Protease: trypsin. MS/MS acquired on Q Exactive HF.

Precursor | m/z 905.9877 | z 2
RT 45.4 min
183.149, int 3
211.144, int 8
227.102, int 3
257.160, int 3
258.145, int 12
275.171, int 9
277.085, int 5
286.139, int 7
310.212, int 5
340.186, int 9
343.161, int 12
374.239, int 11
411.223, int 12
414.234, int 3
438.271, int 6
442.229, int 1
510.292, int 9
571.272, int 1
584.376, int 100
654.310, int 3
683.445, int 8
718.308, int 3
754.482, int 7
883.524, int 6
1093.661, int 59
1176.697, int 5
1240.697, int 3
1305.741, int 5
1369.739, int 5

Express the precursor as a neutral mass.
Neutral mass = 2 × (m/z − 1.00728) = 1809.961 Da.

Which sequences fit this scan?
GDLGVEMPLESVPLVQK
Certainty: 99%
Alternative assignments: none

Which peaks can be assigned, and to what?
internal PL-CO: 183.149
internal PL: 211.144
y2-H2O+: 257.160
a3+: 258.145
y2+: 275.171
b3+: 286.139
internal VPL: 310.212
internal PLE: 340.186
b4+: 343.161
y3+: 374.239
a5+: 414.234
internal PLVQ: 438.271
b5+: 442.229
b6+: 571.272
y5+: 584.376
y6+: 683.445
y11+: 1240.697
y12+: 1369.739

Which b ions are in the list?
b3, b4, b5 and b6.

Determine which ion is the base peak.
The ion observed at m/z 584.376 is y5+. It represents the last 5 residues (PLVQK), charge 1+.